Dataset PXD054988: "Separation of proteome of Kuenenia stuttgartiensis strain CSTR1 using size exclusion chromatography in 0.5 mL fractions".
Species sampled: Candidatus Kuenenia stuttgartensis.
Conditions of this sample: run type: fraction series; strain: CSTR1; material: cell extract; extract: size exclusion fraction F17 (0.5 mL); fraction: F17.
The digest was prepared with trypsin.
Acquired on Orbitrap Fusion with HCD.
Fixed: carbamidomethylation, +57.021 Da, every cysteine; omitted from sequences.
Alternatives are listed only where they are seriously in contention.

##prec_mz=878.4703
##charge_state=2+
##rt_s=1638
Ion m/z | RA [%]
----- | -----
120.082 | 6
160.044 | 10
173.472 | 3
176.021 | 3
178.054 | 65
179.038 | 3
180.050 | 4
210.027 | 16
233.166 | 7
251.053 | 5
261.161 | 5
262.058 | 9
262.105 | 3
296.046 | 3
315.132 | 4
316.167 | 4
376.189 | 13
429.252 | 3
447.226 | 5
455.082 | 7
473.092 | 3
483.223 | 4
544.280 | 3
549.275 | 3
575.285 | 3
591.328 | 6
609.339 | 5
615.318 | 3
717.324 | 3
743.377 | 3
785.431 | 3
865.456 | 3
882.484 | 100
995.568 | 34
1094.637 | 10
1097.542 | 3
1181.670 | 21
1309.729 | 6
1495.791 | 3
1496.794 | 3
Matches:
#1 FLDAQSVIPGGVNSPVR [confident, 99%]
Modifications: none; Formula: C78H126N22O24; Mass error: -3.1 ppm; Backbone bonds with an ion: 8 of 16; Precursor neutral mass: 1754.926 Da; Specificity: one end was not made by the enzyme; Order not fixed by the main ion series: F1-L2, G10-R17
Peak annotations: y_8 = 785.431, y_9 = 882.484, y_10 = 995.568, y_11 = 1094.637, y_12 = 1181.670, y_13 = 1309.729, y_15 = 1495.791, b_2 = 261.161, b_3 = 376.189, b_4 = 447.226, b_5 = 575.285, y_9-NH3 = 865.456, b_7-H2O = 743.377, a_2 = 233.166, DAQ internal = 315.132, F immonium = 120.082, y_15 isotope = 1496.794